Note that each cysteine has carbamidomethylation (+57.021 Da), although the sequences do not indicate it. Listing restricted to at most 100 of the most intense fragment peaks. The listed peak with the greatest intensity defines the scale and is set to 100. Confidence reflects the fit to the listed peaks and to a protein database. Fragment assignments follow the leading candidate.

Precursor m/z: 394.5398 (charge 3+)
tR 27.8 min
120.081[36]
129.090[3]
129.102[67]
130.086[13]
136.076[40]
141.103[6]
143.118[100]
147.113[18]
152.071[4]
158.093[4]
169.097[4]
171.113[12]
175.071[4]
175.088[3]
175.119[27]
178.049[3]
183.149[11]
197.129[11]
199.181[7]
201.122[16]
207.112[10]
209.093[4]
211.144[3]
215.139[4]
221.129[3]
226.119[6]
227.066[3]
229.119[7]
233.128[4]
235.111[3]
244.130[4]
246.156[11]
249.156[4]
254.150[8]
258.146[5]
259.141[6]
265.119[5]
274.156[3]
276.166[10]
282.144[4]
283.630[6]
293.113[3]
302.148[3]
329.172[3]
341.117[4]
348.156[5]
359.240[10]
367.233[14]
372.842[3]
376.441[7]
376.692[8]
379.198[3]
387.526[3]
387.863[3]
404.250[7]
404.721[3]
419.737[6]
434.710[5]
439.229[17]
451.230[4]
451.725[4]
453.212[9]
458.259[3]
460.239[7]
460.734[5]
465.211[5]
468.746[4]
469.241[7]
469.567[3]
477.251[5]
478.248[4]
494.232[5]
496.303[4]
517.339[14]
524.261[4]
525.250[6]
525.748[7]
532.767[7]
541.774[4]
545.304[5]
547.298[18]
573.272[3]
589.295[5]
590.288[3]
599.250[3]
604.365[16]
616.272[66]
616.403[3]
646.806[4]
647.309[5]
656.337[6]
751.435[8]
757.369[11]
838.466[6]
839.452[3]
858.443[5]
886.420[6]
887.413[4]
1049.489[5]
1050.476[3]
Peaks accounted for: 147.113 [y1] | 404.250 [y3] | 517.339 [y4] | 604.365 [y5] | 751.435 [y6] | 838.466 [y7] | 419.737 [y7^2+] | 477.251 [y8^2+] | 541.774 [y9^2+] | 229.119 [b2] | 129.102 [y1-18] | 130.086 [y1-17] | 258.146 [y2-18] | 532.767 [y9-18^2+] | 201.122 [a2] | 120.081 [immonium F]
Call: VEDSFSLKEK
ID confidence: 0.99
Next best: none found
Mods: none | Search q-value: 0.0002 | Measured neutral mass: 1180.598 Da | Order not fixed by the main ion series: K8-E9

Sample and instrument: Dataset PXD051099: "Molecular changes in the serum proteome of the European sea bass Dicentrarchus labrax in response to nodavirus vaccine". Species of origin: Dicentrarchus labrax. Sample conditions: material: blood serum. The proteins underwent trypsin digestion. Mass spectrometer used: Orbitrap Exploris 480.